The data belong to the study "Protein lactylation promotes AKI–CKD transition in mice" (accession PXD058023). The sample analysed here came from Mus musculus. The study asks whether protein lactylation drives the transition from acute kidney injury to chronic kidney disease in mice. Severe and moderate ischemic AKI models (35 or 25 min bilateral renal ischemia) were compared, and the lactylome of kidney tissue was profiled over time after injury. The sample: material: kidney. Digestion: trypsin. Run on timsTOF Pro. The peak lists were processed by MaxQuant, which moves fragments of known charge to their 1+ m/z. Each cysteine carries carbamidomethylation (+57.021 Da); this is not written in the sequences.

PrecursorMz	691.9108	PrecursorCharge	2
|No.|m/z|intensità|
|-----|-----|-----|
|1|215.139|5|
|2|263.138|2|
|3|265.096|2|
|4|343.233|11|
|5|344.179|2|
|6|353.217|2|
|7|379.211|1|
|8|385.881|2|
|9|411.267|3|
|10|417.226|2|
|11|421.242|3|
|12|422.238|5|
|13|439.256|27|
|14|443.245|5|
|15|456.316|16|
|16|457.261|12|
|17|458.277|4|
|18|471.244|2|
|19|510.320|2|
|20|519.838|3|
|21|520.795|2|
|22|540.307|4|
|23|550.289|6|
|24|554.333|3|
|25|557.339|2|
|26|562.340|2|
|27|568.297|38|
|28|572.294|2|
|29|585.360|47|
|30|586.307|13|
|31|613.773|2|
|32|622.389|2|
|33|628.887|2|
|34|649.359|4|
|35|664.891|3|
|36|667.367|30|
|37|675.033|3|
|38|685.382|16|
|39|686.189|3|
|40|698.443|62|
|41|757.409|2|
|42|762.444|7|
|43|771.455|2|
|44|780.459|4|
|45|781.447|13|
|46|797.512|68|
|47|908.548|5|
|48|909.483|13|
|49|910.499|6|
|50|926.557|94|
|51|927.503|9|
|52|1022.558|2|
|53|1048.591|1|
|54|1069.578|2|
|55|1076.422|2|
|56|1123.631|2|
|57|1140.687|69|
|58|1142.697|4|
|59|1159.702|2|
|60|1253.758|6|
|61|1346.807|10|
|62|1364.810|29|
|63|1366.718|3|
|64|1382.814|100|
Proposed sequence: EIK(hib)EVIELPVK (90%)
Monoisotopic mass: 1381.8068 Da
Precursor error: +0.2 ppm
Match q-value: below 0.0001
Protein match: 26S proteasome regulatory subunit 8 (Psmc5, P62196)
Position in protein: 160-170
Taxon: Mus musculus
Measured neutral mass: 1381.807 Da
Order not fixed by the main ion series: P9-K11
Interpreted peaks: 215.139 [a2] | 343.233 [y3] | 344.179 [internal K(hib)E] | 439.256 [b3-H2O] | 456.316 [y4] | 457.261 [b3] | 471.244 [internal EVIE] | 520.795 [b8^2] | 562.340 [y9-NH3^2] | 568.297 [b4-H2O] | 585.360 [y5] | 586.307 [b4] | 667.367 [b5-H2O] | 685.382 [b5] | 698.443 [y6] | 780.459 [b6-H2O] | 797.512 [y7] | 908.548 [y8-H2O] | 909.483 [b7-H2O] | 926.557 [y8] | 927.503 [b7] | 1022.558 [b8-H2O] | 1140.687 [y9] | 1253.758 [y10] | 1382.814 [parent]